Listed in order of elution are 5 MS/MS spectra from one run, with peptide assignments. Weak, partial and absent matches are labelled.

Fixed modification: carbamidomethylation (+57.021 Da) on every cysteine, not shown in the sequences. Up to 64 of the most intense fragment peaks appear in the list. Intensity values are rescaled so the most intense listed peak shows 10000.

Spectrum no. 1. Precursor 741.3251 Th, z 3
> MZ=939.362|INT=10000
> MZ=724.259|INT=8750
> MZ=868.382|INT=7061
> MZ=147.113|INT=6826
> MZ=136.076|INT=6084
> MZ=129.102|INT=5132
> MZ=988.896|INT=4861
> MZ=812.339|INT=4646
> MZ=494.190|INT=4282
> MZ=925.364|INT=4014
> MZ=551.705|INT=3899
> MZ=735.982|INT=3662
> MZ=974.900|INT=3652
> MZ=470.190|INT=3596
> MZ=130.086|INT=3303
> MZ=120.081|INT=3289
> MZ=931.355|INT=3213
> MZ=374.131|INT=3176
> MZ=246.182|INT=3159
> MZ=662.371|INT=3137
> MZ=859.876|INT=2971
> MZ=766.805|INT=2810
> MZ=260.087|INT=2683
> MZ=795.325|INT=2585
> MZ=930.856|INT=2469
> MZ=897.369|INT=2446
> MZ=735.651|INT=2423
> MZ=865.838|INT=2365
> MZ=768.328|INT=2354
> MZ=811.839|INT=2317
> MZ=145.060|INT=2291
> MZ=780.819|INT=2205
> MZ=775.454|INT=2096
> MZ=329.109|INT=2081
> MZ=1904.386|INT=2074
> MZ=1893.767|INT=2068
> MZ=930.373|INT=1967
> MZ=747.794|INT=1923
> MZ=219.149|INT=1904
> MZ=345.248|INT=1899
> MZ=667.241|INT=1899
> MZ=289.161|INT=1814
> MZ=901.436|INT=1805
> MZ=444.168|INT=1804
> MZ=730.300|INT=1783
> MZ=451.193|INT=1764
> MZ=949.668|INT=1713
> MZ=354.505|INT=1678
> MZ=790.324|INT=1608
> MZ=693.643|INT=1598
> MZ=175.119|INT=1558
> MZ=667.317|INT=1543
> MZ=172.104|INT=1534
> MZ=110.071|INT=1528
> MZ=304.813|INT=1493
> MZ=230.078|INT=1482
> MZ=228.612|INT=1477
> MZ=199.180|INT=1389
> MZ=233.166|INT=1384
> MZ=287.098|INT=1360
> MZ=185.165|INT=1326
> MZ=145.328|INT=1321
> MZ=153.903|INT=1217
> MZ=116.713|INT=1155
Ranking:
1. SGDNILYADDACNITSEVVK and a calcium ion in place of two protons (+37.947 Da), position not fixed by the fragments (confidence 0.90)
Interpreted peaks:
* 129.102 = y1-H2O+
* 130.086 = y1-NH3+
* 136.076 = immonium Y
* 145.060 = b2+
* 147.113 = y1+
* 246.182 = y2+
* 260.087 = b3+
* 287.098 = internal-GDN
* 345.248 = y3+
* 374.131 = b4+
* 470.190 = b5-NH3+
* 662.371 = y6+
* 730.300 = y13++
* 735.651 = parent-NH3+++
* 735.982 = parent-NH3+++ isotope
* 775.454 = y7+
* 811.839 = y14++
* 859.876 = y15-NH3++
* 868.382 = y15++

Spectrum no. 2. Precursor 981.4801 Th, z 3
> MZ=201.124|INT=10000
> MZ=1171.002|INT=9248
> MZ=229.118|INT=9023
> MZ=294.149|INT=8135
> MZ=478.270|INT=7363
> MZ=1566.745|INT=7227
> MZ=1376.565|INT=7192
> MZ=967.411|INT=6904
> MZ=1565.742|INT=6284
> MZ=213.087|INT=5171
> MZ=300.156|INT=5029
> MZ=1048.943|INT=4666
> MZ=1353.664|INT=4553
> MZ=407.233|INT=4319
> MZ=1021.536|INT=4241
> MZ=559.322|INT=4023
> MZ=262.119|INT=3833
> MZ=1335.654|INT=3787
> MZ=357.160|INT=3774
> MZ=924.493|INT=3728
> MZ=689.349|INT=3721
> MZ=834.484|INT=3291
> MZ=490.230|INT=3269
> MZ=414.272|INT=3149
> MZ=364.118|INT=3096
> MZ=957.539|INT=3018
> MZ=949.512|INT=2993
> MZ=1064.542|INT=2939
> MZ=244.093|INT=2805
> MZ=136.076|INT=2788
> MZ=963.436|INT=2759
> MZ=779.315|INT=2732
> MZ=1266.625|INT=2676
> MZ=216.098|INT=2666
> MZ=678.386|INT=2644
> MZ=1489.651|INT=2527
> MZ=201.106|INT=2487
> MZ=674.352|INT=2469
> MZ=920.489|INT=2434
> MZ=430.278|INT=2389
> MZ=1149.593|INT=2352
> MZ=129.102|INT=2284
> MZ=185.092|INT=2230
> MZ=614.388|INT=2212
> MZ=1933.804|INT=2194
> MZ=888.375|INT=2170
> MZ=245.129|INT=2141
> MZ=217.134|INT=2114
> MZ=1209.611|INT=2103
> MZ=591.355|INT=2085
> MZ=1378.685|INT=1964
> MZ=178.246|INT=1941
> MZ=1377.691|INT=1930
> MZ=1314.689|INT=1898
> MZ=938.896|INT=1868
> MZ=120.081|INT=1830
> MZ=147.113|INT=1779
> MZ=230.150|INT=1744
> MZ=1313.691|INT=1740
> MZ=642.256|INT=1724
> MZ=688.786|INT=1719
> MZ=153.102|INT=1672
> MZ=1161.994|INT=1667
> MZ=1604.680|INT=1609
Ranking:
1. DLAW[Trp->Kynurenin]IALHGPMGSPDPMQTNQSIAIM[Oxidation]K (confidence 0.90)
PTMs: oxidation to kynurenine on W4 and oxidation on M26 | Bonds covered: 18 of 26 | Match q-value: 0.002
Interpreted peaks:
* 129.102 = y1-H2O+
* 147.113 = y1+
* 185.092 = internal-SP
* 201.124 = a2+
* 213.087 = internal-PD
* 216.098 = internal-TN
* 229.118 = b2+
* 230.150 = y2-CH4SO+
* 262.119 = internal-AW[Trp->Kynurenin]
* 294.149 = y2+
* 300.156 = b3+
* 357.160 = internal-PMQ
* 407.233 = y3+
* 414.272 = y4-CH4SO+
* 478.270 = y4+
* 490.230 = b4+
* 591.355 = y5+
* 614.388 = y6-CH4SO+
* 674.352 = b6+
* 678.386 = y6+
* 689.349 = y12++
* 920.489 = y8+
* 924.493 = b8+
* 957.539 = y9-CH4SO+
* 1021.536 = y9+
* 1149.593 = y10+
* 1209.611 = b11+
* 1266.625 = b12+
* 1313.691 = y12-CH4SO+
* 1314.689 = y12-CH4SO+ isotope
* 1335.654 = b13-H2O+
* 1353.664 = b13+
* 1377.691 = y12+
* 1378.685 = y12+ isotope
* 1565.742 = b15+
* 1566.745 = b15+ isotope

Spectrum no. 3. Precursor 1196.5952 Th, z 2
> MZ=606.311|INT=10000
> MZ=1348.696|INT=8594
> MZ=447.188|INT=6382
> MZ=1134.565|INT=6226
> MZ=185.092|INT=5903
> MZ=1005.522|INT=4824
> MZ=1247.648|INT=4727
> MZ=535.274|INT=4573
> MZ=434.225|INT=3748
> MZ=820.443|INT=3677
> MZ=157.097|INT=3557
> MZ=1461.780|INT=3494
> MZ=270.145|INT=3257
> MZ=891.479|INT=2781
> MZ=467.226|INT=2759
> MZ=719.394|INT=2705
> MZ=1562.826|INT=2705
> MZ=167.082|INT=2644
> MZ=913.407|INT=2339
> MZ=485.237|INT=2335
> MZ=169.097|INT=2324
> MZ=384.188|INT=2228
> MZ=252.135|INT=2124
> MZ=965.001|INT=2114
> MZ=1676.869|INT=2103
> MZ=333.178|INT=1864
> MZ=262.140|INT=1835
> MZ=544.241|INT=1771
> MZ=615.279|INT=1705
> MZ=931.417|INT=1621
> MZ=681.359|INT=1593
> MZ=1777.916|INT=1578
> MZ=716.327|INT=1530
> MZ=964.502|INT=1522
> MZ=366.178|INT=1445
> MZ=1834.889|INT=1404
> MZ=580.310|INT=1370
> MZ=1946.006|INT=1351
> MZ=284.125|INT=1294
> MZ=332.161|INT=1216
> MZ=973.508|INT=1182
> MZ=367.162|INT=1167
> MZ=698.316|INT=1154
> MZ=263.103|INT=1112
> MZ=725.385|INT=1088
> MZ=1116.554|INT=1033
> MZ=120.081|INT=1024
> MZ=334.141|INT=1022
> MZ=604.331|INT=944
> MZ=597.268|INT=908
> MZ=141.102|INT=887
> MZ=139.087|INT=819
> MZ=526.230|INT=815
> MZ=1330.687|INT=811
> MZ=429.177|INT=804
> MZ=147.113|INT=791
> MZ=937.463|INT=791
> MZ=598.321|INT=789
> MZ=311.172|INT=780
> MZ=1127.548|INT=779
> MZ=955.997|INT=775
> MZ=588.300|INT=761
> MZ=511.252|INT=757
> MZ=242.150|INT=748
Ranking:
1. [Acetyl]-AAFDPATNTLTLENATIATTADK (confidence 0.80)
Interpreted peaks:
* 120.081 = immonium F
* 141.102 = internal-PA-CO
* 147.113 = y1+
* 157.097 = a2+
* 167.082 = b2-H2O+
* 169.097 = internal-PA
* 185.092 = b2+
* 252.135 = internal-PAT-H2O
* 262.140 = y2+
* 263.103 = internal-FD
* 270.145 = internal-PAT
* 284.125 = internal-DPA
* 332.161 = b3+
* 333.178 = y3+
* 334.141 = internal-AFD
* 384.188 = internal-PATN
* 429.177 = b4-H2O+
* 434.225 = y4+
* 447.188 = b4+
* 485.237 = internal-PATNT
* 526.230 = b5-H2O+
* 535.274 = y5+
* 544.241 = b5+
* 588.300 = y6-H2O+
* 597.268 = b6-H2O+
* 598.321 = internal-PATNTL
* 606.311 = y6+
* 615.279 = b6+
* 698.316 = b7-H2O+
* 716.327 = b7+
* 719.394 = y7+
* 820.443 = y8+
* 891.479 = y9+
* 913.407 = b9-H2O+
* 931.417 = b9+
* 964.502 = y19-H2O++
* 965.001 = y19-NH3++
* 973.508 = y19++
* 1005.522 = y10+
* 1116.554 = y11-H2O+
* 1127.548 = b11-H2O+
* 1134.565 = y11+
* 1247.648 = y12+
* 1330.687 = y13-H2O+
* 1348.696 = y13+
* 1461.780 = y14+
* 1562.826 = y15+
* 1676.869 = y16+
* 1777.916 = y17+
* 1946.006 = y19+

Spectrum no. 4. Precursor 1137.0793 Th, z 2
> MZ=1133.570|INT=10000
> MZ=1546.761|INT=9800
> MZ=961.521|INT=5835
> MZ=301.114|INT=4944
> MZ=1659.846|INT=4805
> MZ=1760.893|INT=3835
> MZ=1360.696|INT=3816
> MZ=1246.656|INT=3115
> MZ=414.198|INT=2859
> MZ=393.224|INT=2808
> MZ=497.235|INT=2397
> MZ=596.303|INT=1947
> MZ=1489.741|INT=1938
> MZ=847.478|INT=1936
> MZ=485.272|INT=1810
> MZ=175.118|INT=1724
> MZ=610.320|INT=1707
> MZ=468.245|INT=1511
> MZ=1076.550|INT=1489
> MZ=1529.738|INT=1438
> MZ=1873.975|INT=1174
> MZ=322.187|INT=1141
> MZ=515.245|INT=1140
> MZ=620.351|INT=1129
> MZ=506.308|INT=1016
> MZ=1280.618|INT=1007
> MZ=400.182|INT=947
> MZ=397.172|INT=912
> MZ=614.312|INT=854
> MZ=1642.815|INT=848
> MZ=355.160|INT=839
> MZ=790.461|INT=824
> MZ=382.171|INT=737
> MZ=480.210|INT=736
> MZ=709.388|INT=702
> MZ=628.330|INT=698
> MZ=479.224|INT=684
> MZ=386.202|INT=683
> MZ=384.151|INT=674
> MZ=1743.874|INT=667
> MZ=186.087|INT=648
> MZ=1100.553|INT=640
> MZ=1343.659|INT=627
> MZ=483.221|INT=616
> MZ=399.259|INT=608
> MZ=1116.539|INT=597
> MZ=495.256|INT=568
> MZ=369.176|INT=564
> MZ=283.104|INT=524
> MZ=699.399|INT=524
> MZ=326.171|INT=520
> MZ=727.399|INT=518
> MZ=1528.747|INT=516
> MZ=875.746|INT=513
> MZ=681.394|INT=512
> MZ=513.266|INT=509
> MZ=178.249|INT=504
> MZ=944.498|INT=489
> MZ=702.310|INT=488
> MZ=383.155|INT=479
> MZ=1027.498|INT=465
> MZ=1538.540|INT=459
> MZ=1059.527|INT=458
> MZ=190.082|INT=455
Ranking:
1. VN[Deamidated]GQLTLGENIGDNGGLNIAFR (confidence 0.95)
PTMs: deamidation on N2 | Bonds covered: 17 of 21 | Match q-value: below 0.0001
Interpreted peaks:
* 175.118 = y1+
* 186.087 = internal-GQ
* 301.114 = internal-N[Deamidated]GQ
* 322.187 = y2+
* 382.171 = b4-H2O+
* 383.155 = b4-NH3+
* 393.224 = y3+
* 400.182 = b4+
* 414.198 = internal-N[Deamidated]GQL
* 485.272 = a5+
* 495.256 = b5-H2O+
* 506.308 = y4+
* 513.266 = b5+
* 596.303 = b6-H2O+
* 614.312 = b6+
* 620.351 = y5+
* 699.399 = a7+
* 709.388 = b7-H2O+
* 727.399 = b7+
* 790.461 = y7+
* 847.478 = y8+
* 944.498 = y9-NH3+
* 961.521 = y9+
* 1027.498 = b10+
* 1059.527 = y10-NH3+
* 1076.550 = y10+
* 1116.539 = y11-NH3+
* 1133.570 = y11+
* 1246.656 = y12+
* 1343.659 = y13-NH3+
* 1360.696 = y13+
* 1489.741 = y14+
* 1528.747 = y15-H2O+
* 1529.738 = y15-NH3+
* 1546.761 = y15+
* 1642.815 = y16-NH3+
* 1659.846 = y16+
* 1743.874 = y17-NH3+
* 1760.893 = y17+
* 1873.975 = y18+

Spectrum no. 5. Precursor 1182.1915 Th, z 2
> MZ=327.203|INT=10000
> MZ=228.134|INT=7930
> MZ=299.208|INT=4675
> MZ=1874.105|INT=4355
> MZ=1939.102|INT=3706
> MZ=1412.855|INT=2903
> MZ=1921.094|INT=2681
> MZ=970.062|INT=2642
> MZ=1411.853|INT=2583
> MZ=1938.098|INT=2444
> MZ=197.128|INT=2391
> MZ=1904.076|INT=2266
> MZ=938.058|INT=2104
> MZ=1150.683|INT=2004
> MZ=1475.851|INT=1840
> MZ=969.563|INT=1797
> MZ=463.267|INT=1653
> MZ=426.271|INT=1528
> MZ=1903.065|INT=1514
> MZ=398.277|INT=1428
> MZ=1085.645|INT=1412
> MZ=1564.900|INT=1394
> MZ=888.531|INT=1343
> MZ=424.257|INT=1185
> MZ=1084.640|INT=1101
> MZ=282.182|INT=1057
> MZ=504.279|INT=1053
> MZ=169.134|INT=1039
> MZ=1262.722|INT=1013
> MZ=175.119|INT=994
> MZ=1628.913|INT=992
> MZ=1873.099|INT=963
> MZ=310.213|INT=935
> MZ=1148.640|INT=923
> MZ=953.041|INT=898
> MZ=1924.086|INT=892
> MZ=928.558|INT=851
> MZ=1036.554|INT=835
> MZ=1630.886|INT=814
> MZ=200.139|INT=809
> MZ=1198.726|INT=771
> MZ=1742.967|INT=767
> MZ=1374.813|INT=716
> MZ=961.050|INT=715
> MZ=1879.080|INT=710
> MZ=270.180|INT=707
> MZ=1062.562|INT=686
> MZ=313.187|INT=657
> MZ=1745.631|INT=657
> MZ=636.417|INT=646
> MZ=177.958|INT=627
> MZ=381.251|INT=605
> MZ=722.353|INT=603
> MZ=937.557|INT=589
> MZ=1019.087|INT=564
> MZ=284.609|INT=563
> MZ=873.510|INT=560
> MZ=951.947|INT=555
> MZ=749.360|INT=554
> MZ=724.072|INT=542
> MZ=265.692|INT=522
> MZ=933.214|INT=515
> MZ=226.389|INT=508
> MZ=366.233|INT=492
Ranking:
1. GGIVVPVIH[Oxidation]TLLLTVLAM[Oxidation]SIER (confidence 0.40)
Interpreted peaks:
* 169.134 = internal-VP-CO
* 175.119 = y1+
* 197.128 = internal-VP
* 200.139 = a3+
* 228.134 = b3+
* 270.180 = internal-GIV
* 299.208 = a4+
* 310.213 = internal-PVI
* 327.203 = b4+
* 398.277 = a5+
* 426.271 = b5+
* 463.267 = internal-PVIH[Oxidation]
* 504.279 = y4+
* 722.353 = y6+
* 888.531 = b9+
* 937.557 = y17-CH4SO++
* 961.050 = y17-NH3++
* 969.563 = y17++
* 970.062 = y17++ isotope
* 1019.087 = y18++
* 1084.640 = b11-H2O+
* 1085.645 = b11-H2O+ isotope
* 1148.640 = y10+
* 1374.813 = y12+
* 1411.853 = b14-H2O+
* 1412.855 = b14-H2O+ isotope
* 1475.851 = y13+
* 1564.900 = y14-CH4SO+
* 1628.913 = y14+
* 1874.105 = y17-CH4SO+
* 1921.094 = y17-NH3+
* 1938.098 = y17+
* 1939.102 = y17+ isotope

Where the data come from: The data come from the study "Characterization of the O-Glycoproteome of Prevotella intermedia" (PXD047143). Taxon: Prevotella intermedia ATCC 25611 = DSM 20706. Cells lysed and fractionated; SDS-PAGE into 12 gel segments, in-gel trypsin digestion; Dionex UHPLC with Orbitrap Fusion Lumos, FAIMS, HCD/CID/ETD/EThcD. Recorded for this sample: strain: ATCC 25611. The peptides result from digestion with trypsin. MS/MS acquired on Orbitrap Fusion Lumos.